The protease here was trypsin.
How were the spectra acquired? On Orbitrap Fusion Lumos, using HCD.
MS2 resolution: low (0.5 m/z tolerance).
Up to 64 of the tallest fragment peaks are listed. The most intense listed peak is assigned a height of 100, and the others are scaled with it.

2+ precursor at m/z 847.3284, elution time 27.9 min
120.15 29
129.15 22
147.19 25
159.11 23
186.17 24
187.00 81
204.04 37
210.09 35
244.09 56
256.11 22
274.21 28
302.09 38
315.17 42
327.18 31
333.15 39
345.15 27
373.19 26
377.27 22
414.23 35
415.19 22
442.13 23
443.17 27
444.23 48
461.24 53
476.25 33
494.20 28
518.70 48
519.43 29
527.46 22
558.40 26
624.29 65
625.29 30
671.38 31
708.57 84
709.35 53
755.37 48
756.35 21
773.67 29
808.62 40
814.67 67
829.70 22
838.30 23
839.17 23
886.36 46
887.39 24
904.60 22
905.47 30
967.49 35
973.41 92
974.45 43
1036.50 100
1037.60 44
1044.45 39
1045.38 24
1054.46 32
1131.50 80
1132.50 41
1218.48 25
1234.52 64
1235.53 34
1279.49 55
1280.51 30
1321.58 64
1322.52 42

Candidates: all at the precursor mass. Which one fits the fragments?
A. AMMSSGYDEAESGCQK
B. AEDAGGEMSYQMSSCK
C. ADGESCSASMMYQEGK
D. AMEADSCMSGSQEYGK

C = ADGESCSASMMYQEGK. Matches (b and y ions) = 1 for A, 3 for B, 16 for C and 6 for D.

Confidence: 99%
Ions assigned: 129.15 [y1-H2O]; 147.19 [y1]; 159.11 [a2]; 186.17 [y2-H2O]; 187.00 [b2]; 204.04 [y2]; 244.09 [b3]; 333.15 [y3]; 345.15 [a4]; 373.19 [b4]; 442.13 [b5-H2O]; 443.17 [y4-H2O or b5-NH3]; 461.24 [y4]; 624.29 [y5]; 625.29 [y5 13C]; 755.37 [y6]; 756.35 [y6 13C]; 838.30 [parent-H2O(2+)]; 886.36 [y7]; 887.39 [y7 13C]; 973.41 [y8]; 974.45 [y8 13C]; 1044.45 [y9]; 1045.38 [y9 13C]; 1131.50 [y10]; 1132.50 [y10 13C]; 1234.52 [y11]; 1235.53 [y11 13C]; 1321.58 [y12]; 1322.52 [y12 13C]